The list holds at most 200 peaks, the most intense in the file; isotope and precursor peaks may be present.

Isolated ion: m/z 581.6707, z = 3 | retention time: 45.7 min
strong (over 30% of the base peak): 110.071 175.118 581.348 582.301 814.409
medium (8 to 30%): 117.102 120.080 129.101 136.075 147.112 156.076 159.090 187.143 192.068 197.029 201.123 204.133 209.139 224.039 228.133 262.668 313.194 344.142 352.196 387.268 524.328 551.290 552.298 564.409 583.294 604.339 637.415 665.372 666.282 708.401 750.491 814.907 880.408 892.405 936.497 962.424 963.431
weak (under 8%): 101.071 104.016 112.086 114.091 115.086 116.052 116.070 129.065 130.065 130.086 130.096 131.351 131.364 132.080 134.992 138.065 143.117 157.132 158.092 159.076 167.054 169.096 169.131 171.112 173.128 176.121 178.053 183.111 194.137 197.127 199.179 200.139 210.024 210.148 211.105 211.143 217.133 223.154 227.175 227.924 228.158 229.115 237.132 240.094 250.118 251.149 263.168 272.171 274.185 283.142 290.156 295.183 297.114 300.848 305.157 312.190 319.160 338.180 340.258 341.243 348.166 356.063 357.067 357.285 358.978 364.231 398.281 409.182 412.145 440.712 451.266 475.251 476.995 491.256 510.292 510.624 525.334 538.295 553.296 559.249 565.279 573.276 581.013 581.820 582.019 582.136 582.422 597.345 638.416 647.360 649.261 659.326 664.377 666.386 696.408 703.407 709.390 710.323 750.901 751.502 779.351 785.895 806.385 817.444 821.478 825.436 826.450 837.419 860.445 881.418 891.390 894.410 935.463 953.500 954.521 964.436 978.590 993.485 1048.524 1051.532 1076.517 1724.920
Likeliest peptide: TIHVEGQDILLHLVR (0.50); alternatively TIHVEGQDILLHIVR (0.50)
The sequence fits with Ile and with Leu.
Precursor neutral mass: 1741.990 Da
Explained peaks for the first candidate: 101.071 -> imm(Q) | 110.071 -> imm(H) | 112.086 -> imm(R-NH3) | 158.092 -> y1-NH3 | 175.118 -> y1 | 176.121 -> y1 M+1 | 187.143 -> a2 | 194.137 -> y3^2 | 197.127 -> b2-H2O | 217.133 -> b4-H2O^2 | 262.668 -> y4^2 | 263.168 -> y4^2 M+1 | 274.185 -> y2 | 340.258 -> internal ILL | 352.196 -> b3 | 364.231 -> internal LLH | 387.268 -> y3 | 440.712 -> b8^2 | 451.266 -> b4 | 510.292 -> y13^3 | 510.624 -> y13^3 M+1 | 524.328 -> y4 | 525.334 -> y4 M+1 | 637.415 -> y5 | 638.416 -> y5 M+1 | 696.408 -> y12^2 | 750.491 -> y6 | 821.478 -> y14^2 | 880.408 -> b8 | 881.418 -> b8 M+1 | 978.590 -> y8 | 993.485 -> b9

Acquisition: Digestion was done with trypsin. The mass spectrometer used for acquisition was Q Exactive HF.